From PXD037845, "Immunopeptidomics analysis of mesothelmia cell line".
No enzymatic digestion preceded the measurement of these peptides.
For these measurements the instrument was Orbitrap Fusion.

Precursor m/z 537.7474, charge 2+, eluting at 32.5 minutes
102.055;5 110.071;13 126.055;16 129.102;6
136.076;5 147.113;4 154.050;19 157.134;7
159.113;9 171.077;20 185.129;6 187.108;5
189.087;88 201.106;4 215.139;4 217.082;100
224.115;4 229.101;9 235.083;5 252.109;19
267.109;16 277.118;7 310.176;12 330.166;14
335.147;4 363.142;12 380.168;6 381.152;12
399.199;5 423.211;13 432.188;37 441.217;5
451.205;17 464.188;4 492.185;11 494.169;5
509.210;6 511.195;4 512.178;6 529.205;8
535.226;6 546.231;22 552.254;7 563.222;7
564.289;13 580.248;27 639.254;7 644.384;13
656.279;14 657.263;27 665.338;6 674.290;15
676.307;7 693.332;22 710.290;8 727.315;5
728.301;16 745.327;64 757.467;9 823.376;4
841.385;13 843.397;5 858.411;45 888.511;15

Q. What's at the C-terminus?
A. Phenylalanine, symbol F.

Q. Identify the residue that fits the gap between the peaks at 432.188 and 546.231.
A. Spacing 114.043 -> asparagine (N), residue mass 114.043.

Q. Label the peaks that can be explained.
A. 432.19 y3; 546.23 y4; 674.29 y5; 745.33 y6; 858.41 y7; 217.08 b2; 330.17 b3; 277.12 y2-H2O; 529.21 y4-NH3; 656.28 y5-H2O; 657.26 y5-NH3; 727.32 y6-H2O; 728.30 y6-NH3; 841.39 y7-NH3; 189.09 a2; 157.13 internal LA-CO; 185.13 internal LA; 224.12 internal NH-CO; 252.11 internal NH; 267.11 internal HE; 363.14 internal NHE-H2O; 380.17 internal QNH; 381.15 internal NHE; 451.21 internal AQNH; 509.21 internal QNHE; 102.06 imm. E; 110.07 imm. H

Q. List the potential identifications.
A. SELAQNHEF, 99%

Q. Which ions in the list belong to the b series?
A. b2 and b3.

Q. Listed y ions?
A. y3, y4, y5, y6 and y7.

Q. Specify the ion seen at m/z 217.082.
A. m/z 217.082 = b2; the first 2 residues (SE), charge 1+.